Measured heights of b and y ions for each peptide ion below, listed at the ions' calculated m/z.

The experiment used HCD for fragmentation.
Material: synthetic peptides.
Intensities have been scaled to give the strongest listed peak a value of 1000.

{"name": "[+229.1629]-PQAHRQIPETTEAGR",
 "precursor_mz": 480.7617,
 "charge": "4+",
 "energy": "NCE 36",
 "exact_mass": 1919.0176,
 "msms": {"175.119": [220, "y1"],"232.140": [160, "y2"],"267.138": [20, "y5^2"],"303.178": [580, "y3"],"316.517": [260, "b6^3"],"354.212": [230, "b7^3"],"386.563": [90, "b8^3"],"410.243": [260, "b5^2"],"429.577": [110, "b9^3"],"432.220": [650, "y4"],"455.282": [80, "b2"],"463.260": [30, "b10^3"],"474.272": [740, "b6^2"],"526.319": [60, "b3"],"530.814": [1000, "b7^2"],"533.268": [510, "y5"],"579.341": [80, "b8^2"],"634.315": [320, "y6"],"643.862": [560, "b9^2"],"663.378": [70, "b4"],"694.386": [50, "b10^2"],"763.358": [110, "y7"],"860.411": [80, "y8"],"1060.621": [20, "b7"]}}

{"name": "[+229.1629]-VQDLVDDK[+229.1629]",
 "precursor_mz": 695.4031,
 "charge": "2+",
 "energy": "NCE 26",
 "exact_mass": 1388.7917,
 "msms": {"329.239": [420, "b1"],"376.276": [1000, "y1"],"457.297": [190, "b2"],"491.303": [800, "y2"],"572.324": [940, "b3"],"606.330": [240, "y3"],"685.408": [220, "b4"],"705.398": [180, "y4"],"784.477": [190, "b5"],"818.482": [750, "y5"],"899.504": [700, "b6"],"933.509": [160, "y6"],"1014.531": [740, "b7"],"1061.568": [340, "y7"]}}

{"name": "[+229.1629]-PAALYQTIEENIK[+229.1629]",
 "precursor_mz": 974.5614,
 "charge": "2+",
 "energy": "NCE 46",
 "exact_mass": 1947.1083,
 "msms": {"376.276": [1000, "y1"],"398.260": [320, "b2"],"469.297": [970, "b3"],"489.360": [290, "y2"],"582.381": [730, "b4"],"603.403": [290, "y3"],"732.445": [130, "y4"],"745.445": [280, "b5"],"861.488": [90, "y5"],"873.503": [200, "b6"],"974.551": [110, "b7"]}}

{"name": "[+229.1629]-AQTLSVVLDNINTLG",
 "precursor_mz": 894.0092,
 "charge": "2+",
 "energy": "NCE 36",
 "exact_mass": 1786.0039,
 "msms": {"189.123": [50, "y2"],"301.207": [90, "b1"],"429.266": [110, "b2"],"530.314": [180, "b3"],"643.398": [280, "b4"],"730.430": [540, "b5"],"829.498": [1000, "b6"],"928.567": [930, "b7"],"1041.651": [190, "b8"],"1156.677": [330, "b9"],"1270.720": [260, "b10"],"1383.804": [60, "b11"]}}